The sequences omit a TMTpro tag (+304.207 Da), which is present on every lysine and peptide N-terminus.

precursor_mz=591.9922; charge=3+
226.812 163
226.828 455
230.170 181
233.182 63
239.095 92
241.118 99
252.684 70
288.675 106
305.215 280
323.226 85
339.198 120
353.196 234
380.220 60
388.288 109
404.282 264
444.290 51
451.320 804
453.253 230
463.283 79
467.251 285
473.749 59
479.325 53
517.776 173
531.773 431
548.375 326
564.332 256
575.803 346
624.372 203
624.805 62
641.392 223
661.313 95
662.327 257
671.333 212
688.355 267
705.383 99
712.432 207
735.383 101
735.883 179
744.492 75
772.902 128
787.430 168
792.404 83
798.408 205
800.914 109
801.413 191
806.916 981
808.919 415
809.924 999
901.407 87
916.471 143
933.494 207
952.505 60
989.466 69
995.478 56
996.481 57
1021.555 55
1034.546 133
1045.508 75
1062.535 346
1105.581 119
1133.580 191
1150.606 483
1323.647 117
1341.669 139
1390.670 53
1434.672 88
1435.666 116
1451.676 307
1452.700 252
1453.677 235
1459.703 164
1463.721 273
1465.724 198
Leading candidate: RDEVEEAW(kyn)K [highly likely, 90%]
Formula: C65[13C]14H126N16[15N]4O25; Share of listed intensity explained: 34%; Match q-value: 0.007; Precursor neutral mass: 1772.955 Da
Fragment matches: {"b2++": 288.675, "intact tag": 305.215, "b3++": 353.196, "y1": 451.320, "b5++": 467.251, "b6++": 531.773, "y2-NH3": 624.372, "y2": 641.392, "b8++": 662.327, "b3-NH3": 688.355, "b3": 705.383, "y3": 712.432, "b4-NH3": 787.430, "b5-NH3": 916.471, "b5": 933.494, "y5-H2O": 952.505, "a6": 1034.546, "b6-NH3": 1045.508, "b6": 1062.535, "a7": 1105.581, "b7": 1133.580, "b8": 1323.647}

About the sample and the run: Protein digestion was performed with trypsin. Note that the instrument was Orbitrap Fusion Lumos.